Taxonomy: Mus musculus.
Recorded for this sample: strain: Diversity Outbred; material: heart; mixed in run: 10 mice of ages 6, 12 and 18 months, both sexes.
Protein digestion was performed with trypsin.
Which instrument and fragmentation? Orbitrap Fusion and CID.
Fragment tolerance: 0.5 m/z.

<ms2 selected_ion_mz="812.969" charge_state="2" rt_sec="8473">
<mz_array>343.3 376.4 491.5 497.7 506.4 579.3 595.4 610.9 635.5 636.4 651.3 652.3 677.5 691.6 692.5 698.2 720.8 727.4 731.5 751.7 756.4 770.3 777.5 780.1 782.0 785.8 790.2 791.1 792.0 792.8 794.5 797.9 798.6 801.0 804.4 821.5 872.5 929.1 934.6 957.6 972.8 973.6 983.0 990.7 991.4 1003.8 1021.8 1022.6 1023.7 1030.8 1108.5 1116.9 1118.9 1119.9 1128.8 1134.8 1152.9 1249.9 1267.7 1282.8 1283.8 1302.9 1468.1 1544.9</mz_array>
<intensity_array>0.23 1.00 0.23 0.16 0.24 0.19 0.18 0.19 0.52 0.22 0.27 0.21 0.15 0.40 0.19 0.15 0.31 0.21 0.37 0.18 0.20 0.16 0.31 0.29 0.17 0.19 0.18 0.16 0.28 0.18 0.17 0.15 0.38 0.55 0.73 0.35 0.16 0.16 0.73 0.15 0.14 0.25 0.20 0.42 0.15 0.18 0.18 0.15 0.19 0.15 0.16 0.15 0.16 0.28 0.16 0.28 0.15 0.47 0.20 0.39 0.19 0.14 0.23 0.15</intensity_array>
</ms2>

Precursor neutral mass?
With 1.00728 as the proton mass, (m/z − 1.00728) × 2 = 1623.923 Da.

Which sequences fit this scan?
{"(+229.16)-LYEWISIDK(+229.16)": 0.99}

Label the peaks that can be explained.
376.4 = y1; 934.6 = b5; 804.4 = prec-H2O++; 635.5 = b3; 1249.9 = b8; 990.7 = y6; 691.6 = y4; 1282.8 = y8; 821.5 = b4; 1119.9 = y7; 1134.8 = b7; 506.4 = b2; 491.5 = y2; 343.3 = b1; 636.4 = b3 13C; 1283.8 = y8 13C; 692.5 = y4 13C; 1021.8 = b6; 1003.8 = b6-H2O

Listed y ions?
y1, y2, y4, y6, y7 and y8.

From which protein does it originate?
Phosphatidylinositol 3,4,5-trisphosphate 5-phosphatase 2 (Inppl1, Q6P549), residues 886 to 894.

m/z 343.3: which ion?
m/z 343.3 represents b1, namely the first residue (L), charge 1+.